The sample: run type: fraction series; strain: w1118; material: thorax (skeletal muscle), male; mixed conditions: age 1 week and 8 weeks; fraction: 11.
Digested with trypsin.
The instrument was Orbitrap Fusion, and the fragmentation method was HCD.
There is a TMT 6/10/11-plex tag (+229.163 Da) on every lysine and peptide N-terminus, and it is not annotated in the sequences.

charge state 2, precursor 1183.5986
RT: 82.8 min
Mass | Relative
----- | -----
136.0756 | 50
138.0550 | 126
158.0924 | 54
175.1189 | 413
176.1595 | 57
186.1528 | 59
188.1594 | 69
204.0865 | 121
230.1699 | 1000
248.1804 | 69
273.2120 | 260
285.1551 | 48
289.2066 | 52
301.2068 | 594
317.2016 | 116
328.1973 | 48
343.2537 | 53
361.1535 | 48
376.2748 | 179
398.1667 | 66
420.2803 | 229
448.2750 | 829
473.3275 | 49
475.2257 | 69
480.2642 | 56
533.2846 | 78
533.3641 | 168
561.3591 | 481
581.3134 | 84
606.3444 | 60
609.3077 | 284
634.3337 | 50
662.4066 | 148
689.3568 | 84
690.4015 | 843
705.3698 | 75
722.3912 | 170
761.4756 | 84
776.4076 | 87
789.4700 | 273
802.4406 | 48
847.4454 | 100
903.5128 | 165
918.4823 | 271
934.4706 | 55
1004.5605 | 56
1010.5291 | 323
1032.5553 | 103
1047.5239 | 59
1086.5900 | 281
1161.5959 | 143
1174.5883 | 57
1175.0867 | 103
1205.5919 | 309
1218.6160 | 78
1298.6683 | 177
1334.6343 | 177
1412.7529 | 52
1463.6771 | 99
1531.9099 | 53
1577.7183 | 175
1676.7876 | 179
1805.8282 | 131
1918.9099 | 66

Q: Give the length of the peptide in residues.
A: 21 residues long.

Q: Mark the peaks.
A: {"y1": 175.1189, "y5": 533.2846, "y6": 634.3337, "y7": 705.3698, "y8": 776.4076, "y9": 847.4454, "y10": 918.4823, "y11": 1047.5239, "y13": 1205.5919, "y14": 1334.6343, "y15": 1463.6771, "y16": 1577.7183, "y17": 1676.7876, "y18": 1805.8282, "y19": 1918.9099, "b1": 301.2068, "b2": 448.2750, "b3": 561.3591, "b4": 690.4015, "b5": 789.4700, "b6": 903.5128, "b7": 1032.5553, "b8": 1161.5959, "b9": 1218.6160, "y1-NH3": 158.0924, "y3-NH3": 328.1973, "a1": 273.2120, "a2": 420.2803, "a3": 533.3641, "a4": 662.4066, "a5": 761.4756, "a7": 1004.5605, "p-H2O²⁺": 1174.5883, "p-NH3²⁺": 1175.0867, "internal-AAAA": 285.1551, "internal-ATGM": 361.1535, "tag ion": 230.1699}

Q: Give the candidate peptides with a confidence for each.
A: AFIEVNEEGTEAAAATGMAVR
Estimated confidence: 0.99
Alternative assignments: nothing close